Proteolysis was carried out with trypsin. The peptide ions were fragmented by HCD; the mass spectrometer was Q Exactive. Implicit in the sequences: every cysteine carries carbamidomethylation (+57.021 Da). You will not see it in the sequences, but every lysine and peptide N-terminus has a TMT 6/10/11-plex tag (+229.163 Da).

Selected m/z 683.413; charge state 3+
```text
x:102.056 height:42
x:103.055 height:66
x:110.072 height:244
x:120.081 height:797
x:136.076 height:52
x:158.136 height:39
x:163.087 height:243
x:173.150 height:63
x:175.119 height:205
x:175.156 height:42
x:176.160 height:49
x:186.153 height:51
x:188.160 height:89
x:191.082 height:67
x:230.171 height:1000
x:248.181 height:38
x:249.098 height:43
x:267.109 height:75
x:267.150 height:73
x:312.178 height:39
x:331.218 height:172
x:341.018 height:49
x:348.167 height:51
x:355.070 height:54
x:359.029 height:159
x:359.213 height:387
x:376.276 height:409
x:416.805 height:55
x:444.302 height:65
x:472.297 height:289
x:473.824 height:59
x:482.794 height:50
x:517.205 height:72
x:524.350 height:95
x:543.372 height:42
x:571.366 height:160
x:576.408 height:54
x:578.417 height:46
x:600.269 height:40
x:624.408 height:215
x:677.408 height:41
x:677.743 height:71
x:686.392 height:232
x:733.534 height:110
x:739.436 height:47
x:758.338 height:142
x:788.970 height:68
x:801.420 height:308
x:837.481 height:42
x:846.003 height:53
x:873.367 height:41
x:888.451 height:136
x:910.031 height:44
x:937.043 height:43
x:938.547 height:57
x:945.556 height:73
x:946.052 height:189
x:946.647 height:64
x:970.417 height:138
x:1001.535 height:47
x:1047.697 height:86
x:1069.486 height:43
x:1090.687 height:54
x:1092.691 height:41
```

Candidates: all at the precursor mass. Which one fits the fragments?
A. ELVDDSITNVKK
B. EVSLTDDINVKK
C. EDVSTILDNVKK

Select A (ELVDDSITNVKK).

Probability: 99%
Ions assigned: immonium E (102.056), intact tag (230.171), a_1 (331.218), b_1 (359.213), y_1 (376.276), y_3++ (416.805), a_2 (444.302), b_2 (472.297), y_4++ (473.824), y_5++ (524.350), a_3 (543.372), b_3 (571.366), y_7++ (624.408), parent-H2O+++ (677.408), parent-NH3+++ (677.743), b_4 (686.392), y_2 (733.534), y_9++ (739.436), y_10++ (788.970), b_5 (801.420), b_6 (888.451), y_4 (946.647), b_7 (1001.535), y_5 (1047.697)